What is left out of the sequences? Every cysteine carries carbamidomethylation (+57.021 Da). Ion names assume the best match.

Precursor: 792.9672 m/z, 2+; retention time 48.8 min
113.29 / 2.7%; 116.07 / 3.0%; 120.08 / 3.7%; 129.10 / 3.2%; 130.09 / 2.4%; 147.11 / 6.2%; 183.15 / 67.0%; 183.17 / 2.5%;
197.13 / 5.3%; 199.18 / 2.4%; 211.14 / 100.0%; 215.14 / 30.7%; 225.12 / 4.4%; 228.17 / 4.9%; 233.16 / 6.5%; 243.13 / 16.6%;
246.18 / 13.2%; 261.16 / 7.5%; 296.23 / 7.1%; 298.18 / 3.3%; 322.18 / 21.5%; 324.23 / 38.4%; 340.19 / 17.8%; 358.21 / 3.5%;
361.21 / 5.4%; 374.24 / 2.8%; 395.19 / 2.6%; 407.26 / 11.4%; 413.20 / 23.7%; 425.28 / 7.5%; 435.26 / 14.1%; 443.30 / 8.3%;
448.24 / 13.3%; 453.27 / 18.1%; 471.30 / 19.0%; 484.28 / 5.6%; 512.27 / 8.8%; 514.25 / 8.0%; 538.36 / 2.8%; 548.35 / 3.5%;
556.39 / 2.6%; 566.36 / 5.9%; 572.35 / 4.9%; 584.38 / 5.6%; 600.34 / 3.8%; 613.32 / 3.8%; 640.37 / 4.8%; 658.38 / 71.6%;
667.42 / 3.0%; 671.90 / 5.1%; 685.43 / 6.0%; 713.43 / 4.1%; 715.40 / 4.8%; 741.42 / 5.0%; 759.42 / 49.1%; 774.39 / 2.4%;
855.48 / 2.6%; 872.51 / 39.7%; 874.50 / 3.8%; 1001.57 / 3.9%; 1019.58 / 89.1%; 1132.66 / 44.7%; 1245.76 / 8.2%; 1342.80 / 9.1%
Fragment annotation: Imm-F (120.08), y1-H2O (129.10), y1-NH3 (130.09), y1 (147.11), internal LP-CO (183.15), internal LP (211.14), a2 (215.14), b2-H2O (225.12), y2-H2O (228.17), internal IF-CO (233.16), b2 (243.13), y2 (246.18), internal IF (261.16), internal PLS (298.18), b3-H2O (322.18), internal LPL (324.23), b3 (340.19), y3 (361.21), internal LIF (374.24), internal PLSD (413.20), a4 (425.28), b4-H2O (435.26), y4 (448.24), b4 (453.27), internal PLIF (471.30), internal PLSDV (512.27), a5 (538.36), b5-H2O (548.35), b5 (566.36), internal PLIFI (584.38), y6-H2O (640.37), y6 (658.38), y12++ (671.90), a6 (685.43), b6 (713.43), y7-H2O (741.42), y7 (759.42), y8-NH3 (855.48), y8 (872.51), y9-H2O (1001.57), y9 (1019.58), y10 (1132.66), y11 (1245.76), y12 (1342.80)
Suggested sequence: ELPLIFITPLSDVK (very strong)
Molecular formula: C76H125N15O21
Theoretical neutral mass: 1583.9174 Da
Precursor error: +1.5 ppm
Intensity explained: 90%
Measured neutral mass: 1583.920 Da

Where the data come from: The sample material stems from Sus scrofa domesticus. Recorded for this sample: material: decellularized heart extracellular matrix hydrogel. Enzyme: trypsin. How were the spectra acquired? On Q Exactive HF, using HCD.